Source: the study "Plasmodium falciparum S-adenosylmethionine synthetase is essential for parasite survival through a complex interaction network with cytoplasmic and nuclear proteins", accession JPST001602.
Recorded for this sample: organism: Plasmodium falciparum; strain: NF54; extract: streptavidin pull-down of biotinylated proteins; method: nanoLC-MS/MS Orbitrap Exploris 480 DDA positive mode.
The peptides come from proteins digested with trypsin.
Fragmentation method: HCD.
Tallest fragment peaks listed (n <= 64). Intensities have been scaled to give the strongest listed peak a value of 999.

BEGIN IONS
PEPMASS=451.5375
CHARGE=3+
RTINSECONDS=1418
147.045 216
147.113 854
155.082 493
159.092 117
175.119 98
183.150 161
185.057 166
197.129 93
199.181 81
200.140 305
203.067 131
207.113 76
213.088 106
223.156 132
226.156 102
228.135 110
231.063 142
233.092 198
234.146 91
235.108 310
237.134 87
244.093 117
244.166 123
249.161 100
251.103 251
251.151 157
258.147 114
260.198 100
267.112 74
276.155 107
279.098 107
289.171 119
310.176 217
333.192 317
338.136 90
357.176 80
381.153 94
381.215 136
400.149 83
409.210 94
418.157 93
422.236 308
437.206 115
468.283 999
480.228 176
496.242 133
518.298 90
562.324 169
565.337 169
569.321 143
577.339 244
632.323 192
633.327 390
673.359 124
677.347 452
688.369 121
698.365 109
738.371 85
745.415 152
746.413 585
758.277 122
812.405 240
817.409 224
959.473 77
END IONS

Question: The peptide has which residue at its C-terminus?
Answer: That is lysine (K).

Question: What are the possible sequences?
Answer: YDDFNEHVWK [0.99]

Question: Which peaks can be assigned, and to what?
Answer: 147.113: y(1), 159.092: immonium W, 251.103: a(2), 279.098: b(2), 333.192: y(2), 569.321: y(4), 698.365: y(5), 812.405: y(6), 959.473: y(7)
Apparently also in the isolation window: KPEIPIDSTNIK, charge 3, m/z 452.26; its peaks: 226.156: b(2), 260.198: y(2), 468.283: b(4), 562.324: y(5), 565.337: b(5), 677.347: y(6)